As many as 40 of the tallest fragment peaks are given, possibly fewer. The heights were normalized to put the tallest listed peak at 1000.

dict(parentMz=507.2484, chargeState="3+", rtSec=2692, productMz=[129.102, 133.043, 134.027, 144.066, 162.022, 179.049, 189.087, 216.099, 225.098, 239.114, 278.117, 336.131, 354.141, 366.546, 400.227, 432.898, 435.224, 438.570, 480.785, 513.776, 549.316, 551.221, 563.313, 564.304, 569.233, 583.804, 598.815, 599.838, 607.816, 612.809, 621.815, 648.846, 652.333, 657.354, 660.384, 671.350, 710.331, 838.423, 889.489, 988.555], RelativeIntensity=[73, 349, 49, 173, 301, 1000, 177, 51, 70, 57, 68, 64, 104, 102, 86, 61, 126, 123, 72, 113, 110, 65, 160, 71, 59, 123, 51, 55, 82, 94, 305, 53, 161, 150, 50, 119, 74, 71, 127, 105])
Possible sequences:
* DTHSQIKRFEVC(+57.02)	99%
PTMs: carbamidomethylation on C12
Elemental formula: C64H102N20O21S
Theoretical neutral mass: 1518.7249 Da
Share of listed intensity explained: 59%
Backbone bonds with an ion: 7 of 11
Assignments: 179.049 (y1); 133.043 (C(cam) immonium); 621.815 (b10 2+); 189.087 (a2); 652.333 (y10 2+); 435.224 (y10 3+); 583.804 (y9 2+); 671.350 (b11 2+); 354.141 (b3); 612.809 (b10-H2O 2+); 710.331 (y5); 838.423 (y6); 225.098 (internal HS); 278.117 (y2); 551.221 (b5-H2O); 336.131 (b3-H2O); 569.233 (b5); 239.114 (internal TH); 216.099 (internal SQ)

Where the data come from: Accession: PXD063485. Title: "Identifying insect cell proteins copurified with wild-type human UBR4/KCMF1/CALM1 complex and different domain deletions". The sample was obtained from Trichoplusia ni. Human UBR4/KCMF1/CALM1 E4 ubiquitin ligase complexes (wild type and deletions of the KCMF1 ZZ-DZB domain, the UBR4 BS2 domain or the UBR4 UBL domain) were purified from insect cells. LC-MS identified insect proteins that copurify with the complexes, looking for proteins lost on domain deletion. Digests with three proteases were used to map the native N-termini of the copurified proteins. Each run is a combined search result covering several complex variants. The sample: strain: High Five cells; material: purified recombinant human UBR4/KCMF1/CALM1 complex with copurified insect proteins; extract: HisTrap affinity and size-exclusion purification. Enzyme used for proteolysis: Asp-N. Fragmentation by HCD; spectra measured on Orbitrap Exploris 480.